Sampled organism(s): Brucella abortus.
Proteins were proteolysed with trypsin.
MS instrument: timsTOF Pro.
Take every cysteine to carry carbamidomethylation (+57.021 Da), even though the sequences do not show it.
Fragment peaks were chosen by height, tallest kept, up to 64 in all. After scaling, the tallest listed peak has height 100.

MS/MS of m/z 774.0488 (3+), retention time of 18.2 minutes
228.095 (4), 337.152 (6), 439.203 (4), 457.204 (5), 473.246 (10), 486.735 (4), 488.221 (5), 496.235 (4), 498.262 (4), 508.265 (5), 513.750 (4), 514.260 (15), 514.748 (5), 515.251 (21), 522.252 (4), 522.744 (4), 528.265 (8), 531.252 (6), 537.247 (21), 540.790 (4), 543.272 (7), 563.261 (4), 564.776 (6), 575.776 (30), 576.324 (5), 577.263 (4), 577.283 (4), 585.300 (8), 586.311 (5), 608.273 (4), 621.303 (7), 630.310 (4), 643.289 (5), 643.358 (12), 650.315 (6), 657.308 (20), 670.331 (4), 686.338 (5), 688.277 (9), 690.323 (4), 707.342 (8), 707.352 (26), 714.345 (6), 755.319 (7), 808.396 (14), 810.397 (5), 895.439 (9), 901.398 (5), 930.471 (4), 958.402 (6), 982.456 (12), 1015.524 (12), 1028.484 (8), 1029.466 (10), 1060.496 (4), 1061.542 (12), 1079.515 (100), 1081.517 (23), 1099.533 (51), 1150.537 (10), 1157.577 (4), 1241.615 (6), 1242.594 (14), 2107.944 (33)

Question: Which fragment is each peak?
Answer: y4-CH4SO 473.246, b9++ 514.748, b5 528.265, y10-H2O++ 531.252, y4 537.247, internal PSSTGI 543.272, y11++ 575.776, b11-NH3++ 577.263, b12++ 621.303, b6 657.308, y6-NH3 690.323, y6 707.352, y7 808.396, y8 895.439, y9 982.456, b9 1028.484, y10 1079.515, b10-H2O 1081.517, b10 1099.533, y11 1150.537, b12 1241.615, y20 2107.944

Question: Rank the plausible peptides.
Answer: VIEDAEKDQAAAPSSTGISQM(+15.99)R
Match confidence: probable, 90%

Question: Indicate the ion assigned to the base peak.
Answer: It is y10 at m/z 1079.515: the last 10 residues (PSSTGISQMR), charge 1+.